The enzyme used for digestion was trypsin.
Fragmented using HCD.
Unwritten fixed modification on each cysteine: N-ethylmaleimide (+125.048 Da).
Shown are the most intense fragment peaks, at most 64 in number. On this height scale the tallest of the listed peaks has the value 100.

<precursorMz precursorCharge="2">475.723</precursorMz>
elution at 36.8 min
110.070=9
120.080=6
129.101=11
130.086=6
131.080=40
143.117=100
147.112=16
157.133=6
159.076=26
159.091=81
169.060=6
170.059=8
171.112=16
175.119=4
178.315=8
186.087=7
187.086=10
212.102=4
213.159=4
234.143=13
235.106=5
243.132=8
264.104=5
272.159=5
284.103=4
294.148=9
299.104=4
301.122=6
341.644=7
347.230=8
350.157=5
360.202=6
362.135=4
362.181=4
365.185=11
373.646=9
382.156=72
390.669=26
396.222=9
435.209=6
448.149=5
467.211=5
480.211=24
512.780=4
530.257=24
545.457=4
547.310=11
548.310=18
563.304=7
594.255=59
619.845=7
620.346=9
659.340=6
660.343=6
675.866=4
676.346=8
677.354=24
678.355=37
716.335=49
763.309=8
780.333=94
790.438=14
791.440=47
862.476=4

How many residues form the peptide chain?
Peptide length = 8 residues.

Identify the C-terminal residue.
The residue is lysine (K).

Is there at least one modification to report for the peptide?
Yep: oxidation on M7.

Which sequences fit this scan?
GLWNDAM[Oxidation]K - confident

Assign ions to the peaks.
y(1)-H2O 129.101
y(1)-NH3 130.086
a(2) 143.117
y(1) 147.112
Imm-W 159.091
b(2) 171.112
y(2) 294.148
y(3) 365.185
y(6)-NH3++ 382.156
y(6)++ 390.669
internal-NDAM[Oxidation] 448.149
p-NH3++ 467.211
y(4) 480.211
y(5)-CH4SO 530.257
y(5) 594.255
y(6)-CH4SO 716.335
y(6)-NH3 763.309
y(6) 780.333

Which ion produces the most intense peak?
m/z 143.117 corresponds to a(2), i.e. the first 2 residues (GL), charge 1+, minus CO.

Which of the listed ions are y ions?
y1, y2, y3, y4, y5 and y6.